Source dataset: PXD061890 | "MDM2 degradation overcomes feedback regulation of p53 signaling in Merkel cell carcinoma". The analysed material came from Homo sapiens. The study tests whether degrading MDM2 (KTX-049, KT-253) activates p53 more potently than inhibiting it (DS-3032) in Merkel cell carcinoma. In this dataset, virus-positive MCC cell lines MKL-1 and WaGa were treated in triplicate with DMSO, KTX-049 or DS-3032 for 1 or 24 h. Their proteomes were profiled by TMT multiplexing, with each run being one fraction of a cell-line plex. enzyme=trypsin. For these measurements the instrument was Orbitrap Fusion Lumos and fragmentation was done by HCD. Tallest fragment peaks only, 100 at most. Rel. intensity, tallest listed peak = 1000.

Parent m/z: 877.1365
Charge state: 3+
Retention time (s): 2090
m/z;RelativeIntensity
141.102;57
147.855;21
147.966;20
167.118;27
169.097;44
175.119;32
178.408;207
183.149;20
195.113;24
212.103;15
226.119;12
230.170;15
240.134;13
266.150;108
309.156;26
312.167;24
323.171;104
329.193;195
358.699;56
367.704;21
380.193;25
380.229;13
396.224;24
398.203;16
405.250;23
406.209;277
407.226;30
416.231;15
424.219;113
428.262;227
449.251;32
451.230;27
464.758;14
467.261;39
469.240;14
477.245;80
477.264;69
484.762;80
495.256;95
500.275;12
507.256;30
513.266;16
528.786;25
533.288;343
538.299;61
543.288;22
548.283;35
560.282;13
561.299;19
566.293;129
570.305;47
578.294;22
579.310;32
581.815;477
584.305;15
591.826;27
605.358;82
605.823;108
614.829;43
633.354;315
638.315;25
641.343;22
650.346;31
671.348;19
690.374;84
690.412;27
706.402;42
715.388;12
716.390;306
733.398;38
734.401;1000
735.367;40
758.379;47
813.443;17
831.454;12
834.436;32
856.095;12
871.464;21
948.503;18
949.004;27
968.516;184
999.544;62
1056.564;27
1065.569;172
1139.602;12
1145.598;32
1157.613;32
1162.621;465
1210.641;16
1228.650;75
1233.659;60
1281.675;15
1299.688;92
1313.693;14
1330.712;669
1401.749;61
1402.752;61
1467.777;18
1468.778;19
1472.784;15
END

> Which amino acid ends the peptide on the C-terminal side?
R, arginine.

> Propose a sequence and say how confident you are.
(+304.21)-GDGVTPPAGTAAPAPPPLSQDVPGR 0.99

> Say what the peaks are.
b5 at 734.401 | y13 at 1330.712 | y11 2+ at 581.815 | y11 at 1162.621 | y10 2+ at 533.288 | b4 at 633.354 | b5-H2O at 716.390 | y4 at 428.262 | y3 at 329.193 | y9 at 968.516 | y10 at 1065.569 | int. PPAGT at 424.219 | int. PPA at 266.150 | int. PPAG at 323.171 | int. PPAGTA at 495.256 | b12 at 1299.688 | a4 at 605.358 | y9 2+ at 484.762 | b11 at 1228.650 | b2 at 477.264 | b8 at 999.544 | y14 iso1 at 1402.752 | y14 at 1401.749 | y12 at 1233.659 | int. PA-CO at 141.102 | y7 at 758.379 | int. PA at 169.097 | a5 at 706.402 | b10 at 1157.613 | y11-NH3 at 1145.598 | y1 at 175.119 | int. PP-CO at 167.118 | y20 2+ iso1 at 949.004 | b9 at 1056.564 | int. PPLSQD at 638.315 | int. PP at 195.113 | y3-NH3 at 312.167 | int. PPPL at 405.250 | y5 at 543.288 | y8 at 871.464 | b14 iso1 at 1468.778 | y6 at 671.348 | y20 2+ at 948.503 | b14 at 1467.777 | b6-H2O at 813.443 | int. PAGTA at 398.203 | b11-H2O at 1210.641 | b12-H2O at 1281.675 | y15 at 1472.784 | int. PAGTAA at 469.240 | y13-NH3 at 1313.693 | int. AAP at 240.134 | b10-H2O at 1139.602 | int. PAG at 226.119 | b6 at 831.454

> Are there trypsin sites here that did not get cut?
No site was missed.

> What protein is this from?
Histone-lysine N-methyltransferase EHMT2 (EHMT2, Q96KQ7), residues 551 to 575.

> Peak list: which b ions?
b2, b4, b5, b6, b8, b9, b10, b11, b12 and b14.